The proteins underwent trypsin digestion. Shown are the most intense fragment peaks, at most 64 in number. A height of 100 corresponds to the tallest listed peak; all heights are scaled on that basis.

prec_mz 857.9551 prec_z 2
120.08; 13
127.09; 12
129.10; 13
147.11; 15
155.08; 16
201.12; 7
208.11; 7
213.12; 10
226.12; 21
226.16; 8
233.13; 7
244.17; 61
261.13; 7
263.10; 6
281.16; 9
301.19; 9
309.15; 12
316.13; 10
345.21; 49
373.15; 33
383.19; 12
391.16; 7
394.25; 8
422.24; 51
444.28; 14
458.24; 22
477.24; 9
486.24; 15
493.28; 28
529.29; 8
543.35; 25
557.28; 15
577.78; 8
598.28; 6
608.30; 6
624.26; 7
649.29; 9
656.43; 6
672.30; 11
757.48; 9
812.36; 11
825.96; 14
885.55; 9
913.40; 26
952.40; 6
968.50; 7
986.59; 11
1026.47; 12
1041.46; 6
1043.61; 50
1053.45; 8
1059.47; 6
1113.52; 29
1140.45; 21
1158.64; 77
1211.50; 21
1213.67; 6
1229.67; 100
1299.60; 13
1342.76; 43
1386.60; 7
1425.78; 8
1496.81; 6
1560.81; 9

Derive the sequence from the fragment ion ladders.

From precursor m/z 857.9551 and charge 2+, the neutral mass comes to 1713.896 Da.

y series, C-terminal end first, starting from the mass of water plus a proton (19.018):
y1 147.11: +128.09 = K
y2 244.17: +97.06 = P
y3 345.21: +101.04 = T
y4 444.28: +99.07 = V
y5 543.35: +99.07 = V
y6 656.43: +113.08 = L/I
y7 757.48: +101.05 = T
y8 885.55: +128.07 = Q
y9 986.59: +101.04 = T
y10 1043.61: +57.02 = G
y11 1158.64: +115.03 = D
y12 1229.67: +71.03 = A
y13 1342.76: +113.09 = L/I
Remaining mass between the last y ion and MH+: 372.14 = tentatively W + W

Stepping through the b ions from the N-terminus, beginning from a proton (1.007):
b2 155.08: +154.07 = a gap (could be G + P, in either order)
b3 226.12: +71.04 = A
b4 373.15: +147.03 = M(+15.99)
b5 486.24: +113.09 = L/I
b6 557.28: +71.04 = A
b7 672.30: +115.02 = D
b? 1059.47: +387.17 = a gap (residues unknown)

These singly charged ions give only part of the sequence: <154.07>AM[Oxidation]LADGTQTLVVTPK. Each L may be isoleucine.

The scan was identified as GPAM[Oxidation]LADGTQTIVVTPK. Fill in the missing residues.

GP accounts for the 154.07 gap (calc. 154.074).
Peptide mass: 1713.897 Da (calculated).

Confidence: firm
Peak identities: 1229.67 (y12), 1158.64 (y11), 244.17 (y2), 422.24 (b5-CH4SO), 1043.61 (y10), 345.21 (y3), 1342.76 (y13), 373.15 (b4), 493.28 (b6-CH4SO), 543.35 (y5), 458.24 (a5), 226.12 (b3), 155.08 (b2), 486.24 (b5), 557.28 (b6), 147.11 (y1), 444.28 (y4), 825.96 (p-CH4SO++), 129.10 (y1-H2O), 127.09 (a2), 309.15 (b4-CH4SO), 986.59 (y9), 812.36 (b9-H2O), 672.30 (b7), 316.13 (int PAM[Oxidation]), 885.55 (y8), 757.48 (y7), 226.16 (y2-H2O), 261.13 (int M[Oxidation]L), 208.11 (b3-H2O), 201.12 (int VT), 233.13 (int M[Oxidation]L-CO), 608.30 (b7-CH4SO), 1059.47 (b11), 1041.46 (b11-H2O), 656.43 (y6)